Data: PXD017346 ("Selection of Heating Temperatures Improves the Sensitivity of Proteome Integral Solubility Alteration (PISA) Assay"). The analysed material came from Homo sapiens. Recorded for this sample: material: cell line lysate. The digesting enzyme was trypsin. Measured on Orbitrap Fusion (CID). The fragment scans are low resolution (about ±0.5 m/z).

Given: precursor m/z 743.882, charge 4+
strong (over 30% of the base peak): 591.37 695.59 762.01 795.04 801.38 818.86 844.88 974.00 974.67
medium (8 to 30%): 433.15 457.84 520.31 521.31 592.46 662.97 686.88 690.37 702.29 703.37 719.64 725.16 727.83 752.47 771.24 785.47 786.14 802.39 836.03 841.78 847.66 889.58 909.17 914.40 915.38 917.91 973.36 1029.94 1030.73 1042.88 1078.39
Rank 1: (tmt)-DGNGEVLLEEFSEYIHAQVASGK(tmt) plus a sodium ion in place of a proton (+21.982 Da), site not determined
Confidence in the match: fairly high, 90%
Marked peaks: 433.15 y2; 520.31 y3; 521.31 y3 iso1; 591.37 y4; 592.46 y4 iso1; 690.37 y5; 702.29 b5; 727.83 y11++; 801.38 b6; 802.39 b6 iso1; 844.88 y13++; 889.58 y7; 909.17 y14++; 914.40 b7; 915.38 b7 iso1; 917.91 b14++; 973.36 y15++; 1029.94 y16++